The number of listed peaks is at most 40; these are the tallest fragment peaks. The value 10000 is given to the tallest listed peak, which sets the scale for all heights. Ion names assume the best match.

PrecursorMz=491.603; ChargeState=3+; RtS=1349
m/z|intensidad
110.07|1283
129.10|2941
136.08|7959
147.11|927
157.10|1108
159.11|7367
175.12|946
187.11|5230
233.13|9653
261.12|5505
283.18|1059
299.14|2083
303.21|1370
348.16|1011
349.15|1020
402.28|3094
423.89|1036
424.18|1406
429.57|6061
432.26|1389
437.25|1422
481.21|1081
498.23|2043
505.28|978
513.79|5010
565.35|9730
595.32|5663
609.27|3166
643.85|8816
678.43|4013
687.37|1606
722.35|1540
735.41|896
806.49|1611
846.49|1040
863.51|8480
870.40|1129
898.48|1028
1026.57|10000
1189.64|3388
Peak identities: y_1 147.11, y_2 303.21, y_3 402.28, y_4 565.35, y_4++ 283.18, y_5 678.43, y_6 806.49, y_7 863.51, y_7++ 432.26, y_8 1026.57, y_8++ 513.79, y_9 1189.64, y_9++ 595.32, y_10++ 643.85, y_10+++ 429.57, y_11++ 687.37, b_2 187.11, y_1-H2O 129.10, y_7-NH3 846.49, y_8-NH3++ 505.28, a_2 159.11, internal PY-CO 233.13, internal PY 261.12, internal SPY 348.16, internal YGQ 349.15, internal PYYG 481.21, internal PYYGQ 609.27, internal PYYGQI 722.35, Imm-Y 136.08
Possible sequences:
- VSPYYGQIYVRK (prob. 0.99)
Modifications: none; Share of listed intensity explained: 89%; Bond coverage: 11 of 11; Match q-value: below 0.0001; Species: Akkermansia muciniphila; Order taken from the database: none

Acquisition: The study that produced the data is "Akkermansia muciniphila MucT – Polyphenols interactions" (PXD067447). The sample originates from Akkermansia muciniphila ATCC BAA-835. Recorded for this sample: strain: MucT (ATCC BAA-835); material: cells; medium: basal medium; treatment: vehicle control; time: 12 h. Digestion: trypsin. The instrument was Orbitrap Exploris 480, and the fragmentation method was HCD.